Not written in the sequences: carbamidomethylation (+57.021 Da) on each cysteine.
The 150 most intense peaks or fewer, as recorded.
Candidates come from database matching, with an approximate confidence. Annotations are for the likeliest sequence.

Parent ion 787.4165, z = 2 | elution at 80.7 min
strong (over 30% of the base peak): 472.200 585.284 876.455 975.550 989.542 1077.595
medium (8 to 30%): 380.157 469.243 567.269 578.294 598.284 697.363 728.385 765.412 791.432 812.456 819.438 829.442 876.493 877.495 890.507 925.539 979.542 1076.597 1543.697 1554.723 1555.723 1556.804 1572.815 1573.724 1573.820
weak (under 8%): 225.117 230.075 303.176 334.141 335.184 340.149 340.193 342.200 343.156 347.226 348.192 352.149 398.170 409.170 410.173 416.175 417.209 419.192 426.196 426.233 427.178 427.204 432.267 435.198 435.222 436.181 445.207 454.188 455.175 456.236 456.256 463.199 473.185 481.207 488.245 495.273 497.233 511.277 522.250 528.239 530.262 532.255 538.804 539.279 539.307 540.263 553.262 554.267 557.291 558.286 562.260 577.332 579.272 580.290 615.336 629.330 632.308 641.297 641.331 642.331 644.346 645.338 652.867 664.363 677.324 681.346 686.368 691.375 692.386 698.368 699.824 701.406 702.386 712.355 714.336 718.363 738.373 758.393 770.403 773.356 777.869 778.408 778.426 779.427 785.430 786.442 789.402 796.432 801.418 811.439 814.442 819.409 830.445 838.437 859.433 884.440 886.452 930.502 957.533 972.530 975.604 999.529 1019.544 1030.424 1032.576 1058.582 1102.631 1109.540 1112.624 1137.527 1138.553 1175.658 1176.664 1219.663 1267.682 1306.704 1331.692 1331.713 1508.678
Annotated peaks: {"578.294": "y5+", "691.375": "y6+ +L", "819.438": "y7+ +Q", "876.455": "y8+ +G", "989.542": "y9+ +I", "495.273": "y9++", "1102.631": "y10+ +I", "1331.692": "y12+ +DN", "472.200": "b4+", "585.284": "b5+ +I", "812.456": "y8-CH4SO+", "859.433": "y8-NH3+", "925.539": "y9-CH4SO+", "340.149": "b3-H2O+", "454.188": "b4-H2O+", "455.175": "b4-NH3+", "567.269": "b5-H2O+", "681.346": "b6-NH3+", "557.291": "a5+", "778.408": "precursor-H2O++", "1573.820": "precursor+", "343.156": "int(IDN)"}
Peptide: EIDNIIGQLM(ox)NGLK, probability 99%
Modified residues: oxidation on M10
Molecular formula: C67H116N18O23S
Calculated mass: 1572.8181 Da
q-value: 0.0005
Neutral mass: 1572.818 Da
Residues whose order the peaks leave open: E1-I2, D3-N4, M10-K14

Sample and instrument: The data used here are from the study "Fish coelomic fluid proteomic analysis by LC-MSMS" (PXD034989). The sample was digested using trypsin. The mass spectrometer was timsTOF Pro.